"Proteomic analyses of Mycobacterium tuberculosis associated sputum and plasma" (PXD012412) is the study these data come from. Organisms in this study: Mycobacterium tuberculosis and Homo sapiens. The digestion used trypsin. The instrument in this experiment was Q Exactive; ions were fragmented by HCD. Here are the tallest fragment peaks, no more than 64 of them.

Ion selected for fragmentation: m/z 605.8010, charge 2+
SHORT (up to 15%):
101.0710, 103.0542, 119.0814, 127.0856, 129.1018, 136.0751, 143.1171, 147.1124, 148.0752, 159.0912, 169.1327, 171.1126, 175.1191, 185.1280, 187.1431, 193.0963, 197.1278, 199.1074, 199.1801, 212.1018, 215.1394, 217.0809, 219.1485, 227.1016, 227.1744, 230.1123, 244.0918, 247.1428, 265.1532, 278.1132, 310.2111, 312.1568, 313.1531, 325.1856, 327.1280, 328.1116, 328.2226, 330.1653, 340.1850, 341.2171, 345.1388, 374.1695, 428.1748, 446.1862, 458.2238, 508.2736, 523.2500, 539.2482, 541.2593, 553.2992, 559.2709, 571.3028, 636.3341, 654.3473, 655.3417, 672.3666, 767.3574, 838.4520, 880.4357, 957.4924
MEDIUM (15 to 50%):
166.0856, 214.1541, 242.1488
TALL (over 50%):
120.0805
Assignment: ILTQDTPEFF (confidence 0.99)
Calculated monoisotopic mass: 1209.5918 Da
Error: -3.6 ppm
Matched intensity: 65%
Bond coverage: 6 of 9
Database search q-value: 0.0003
Protein's organism: Homo sapiens
Specificity: one end was not made by the enzyme
Order not shown by the fragments: Q4-D5, P7-E8
Annotation:
166.0856  y1 +F
313.1531  y2 +F
539.2482  y4 +PE
227.1744  b2 +IL
328.2226  b3 +T
571.3028  b5 +QD
148.0752  y1-H2O
310.2111  b3-H2O
553.2992  b5-H2O
654.3473  b6-H2O
880.4357  b8-H2O
199.1801  a2
171.1126  int. TP-CO
187.1431  int. LT-CO
197.1278  int. LT-H2O
199.1074  int. TP
212.1018  int. TQ-H2O
215.1394  int. LT
217.0809  int. DT
227.1016  int. PE
230.1123  int. TQ
244.0918  int. QD
327.1280  int. TQD-H2O
345.1388  int. TQD
374.1695  int. PEF
446.1862  int. TQDT
458.2238  int. LTQD
101.0710  Imm-Q
120.0805  Imm-F